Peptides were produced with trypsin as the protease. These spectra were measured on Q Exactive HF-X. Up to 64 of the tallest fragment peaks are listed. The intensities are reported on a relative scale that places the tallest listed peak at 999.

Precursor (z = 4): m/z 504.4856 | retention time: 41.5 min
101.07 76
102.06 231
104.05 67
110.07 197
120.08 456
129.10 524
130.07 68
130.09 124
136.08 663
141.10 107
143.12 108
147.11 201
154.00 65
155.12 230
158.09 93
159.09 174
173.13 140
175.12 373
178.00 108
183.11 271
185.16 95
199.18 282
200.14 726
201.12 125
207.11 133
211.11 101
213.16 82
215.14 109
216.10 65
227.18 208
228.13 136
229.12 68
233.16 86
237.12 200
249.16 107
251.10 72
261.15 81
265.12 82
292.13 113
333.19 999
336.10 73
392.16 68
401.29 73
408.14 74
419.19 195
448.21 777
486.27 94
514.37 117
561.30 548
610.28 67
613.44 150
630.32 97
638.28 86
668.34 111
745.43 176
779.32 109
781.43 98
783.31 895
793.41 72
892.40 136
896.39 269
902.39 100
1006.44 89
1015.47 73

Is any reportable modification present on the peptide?
Affirmative: cysteinylation on C11.

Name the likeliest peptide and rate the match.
{"NLNEKDYELLC[+119.0041]LDGTR": 0.90}

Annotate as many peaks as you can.
102.06 Imm-E; 136.08 Imm-Y; 158.09 y1-NH3; 175.12 y1; 199.18 internal LL-CO; 200.14 a2; 201.12 internal LD-CO; 211.11 b2-NH3; 216.10 y4-NH3++; 227.18 internal LL; 228.13 b2; 229.12 internal LD; 333.19 y3; 336.10 internal LC[+119.0041]; 392.16 y6++; 408.14 internal DYE; 419.19 y13++++; 448.21 y4; 561.30 y5; 783.31 y6; 896.39 y7; 1006.44 b8